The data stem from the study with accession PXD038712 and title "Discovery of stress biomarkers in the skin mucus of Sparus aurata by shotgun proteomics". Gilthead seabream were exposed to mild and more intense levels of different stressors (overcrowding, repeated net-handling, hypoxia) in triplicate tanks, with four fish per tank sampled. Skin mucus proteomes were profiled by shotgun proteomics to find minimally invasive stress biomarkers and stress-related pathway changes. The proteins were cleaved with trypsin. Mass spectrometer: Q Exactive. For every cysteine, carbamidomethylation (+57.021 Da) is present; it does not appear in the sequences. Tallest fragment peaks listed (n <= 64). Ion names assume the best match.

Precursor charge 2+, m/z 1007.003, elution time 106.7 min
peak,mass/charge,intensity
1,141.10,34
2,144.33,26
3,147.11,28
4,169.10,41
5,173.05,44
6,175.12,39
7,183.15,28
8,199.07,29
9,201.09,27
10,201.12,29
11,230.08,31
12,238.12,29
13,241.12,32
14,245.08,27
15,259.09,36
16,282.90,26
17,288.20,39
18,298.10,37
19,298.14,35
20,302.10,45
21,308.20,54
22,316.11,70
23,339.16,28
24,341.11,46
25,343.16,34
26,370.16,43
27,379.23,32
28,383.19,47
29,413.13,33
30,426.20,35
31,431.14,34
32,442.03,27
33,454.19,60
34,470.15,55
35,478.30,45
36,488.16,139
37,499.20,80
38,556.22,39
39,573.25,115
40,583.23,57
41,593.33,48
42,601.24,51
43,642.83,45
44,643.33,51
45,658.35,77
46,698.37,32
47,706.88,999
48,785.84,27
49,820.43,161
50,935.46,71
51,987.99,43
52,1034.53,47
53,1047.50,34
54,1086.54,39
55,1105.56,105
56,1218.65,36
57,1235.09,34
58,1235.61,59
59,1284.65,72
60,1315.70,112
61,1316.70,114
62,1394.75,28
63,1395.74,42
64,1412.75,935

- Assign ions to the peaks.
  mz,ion
147.11,y1
820.43,y7
935.46,y8
1034.53,y9
1105.56,y10
1218.65,y11
1315.70,y12
658.35,y12++
1412.75,y13
706.88,y13++
173.05,b2
302.10,b3
431.14,b4
488.16,b5
601.24,b6
1394.75,y13-H2O
413.13,b4-H2O
470.15,b5-H2O
583.23,b6-H2O
573.25,a6
245.08,internal DE
259.09,internal EE
298.10,internal EEG-H2O
308.20,internal IPP
316.11,internal EEG
379.23,internal PPIA
478.30,internal PPIAV
593.33,internal PPIAVD
1316.70,y12 isotope

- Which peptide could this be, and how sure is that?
  - GDEEGIPPIAVDMSGLREK, high